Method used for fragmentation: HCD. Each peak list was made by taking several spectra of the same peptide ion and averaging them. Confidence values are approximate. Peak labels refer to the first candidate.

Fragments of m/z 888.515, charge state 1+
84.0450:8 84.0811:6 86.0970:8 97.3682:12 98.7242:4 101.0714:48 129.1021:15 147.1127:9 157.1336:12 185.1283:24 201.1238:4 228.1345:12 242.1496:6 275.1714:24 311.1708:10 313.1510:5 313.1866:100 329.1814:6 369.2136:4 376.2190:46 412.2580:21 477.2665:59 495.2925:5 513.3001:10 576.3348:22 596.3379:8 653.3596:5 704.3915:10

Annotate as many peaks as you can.
147.11 y1; 275.17 y3; 376.22 y4; 477.27 y5; 576.33 y6; 704.39 y7; 185.13 b2; 313.19 b3; 412.26 b4; 513.30 b5; 129.10 y1-H2O; 495.29 b5-H2O; 596.34 b6-H2O; 653.36 b7-H2O; 157.13 a2; 201.12 int. VT; 228.13 int. QV; 242.15 int. IQ; 311.17 int. QVT-H2O; 329.18 int. QVT; 84.05 Imm-Q-NH3; 84.08 Imm-K-NH3; 86.10 Imm-L/I; 101.07 Imm-Q

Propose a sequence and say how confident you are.
AIQVTTGAK, 99%

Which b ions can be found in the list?
b2, b3, b4 and b5.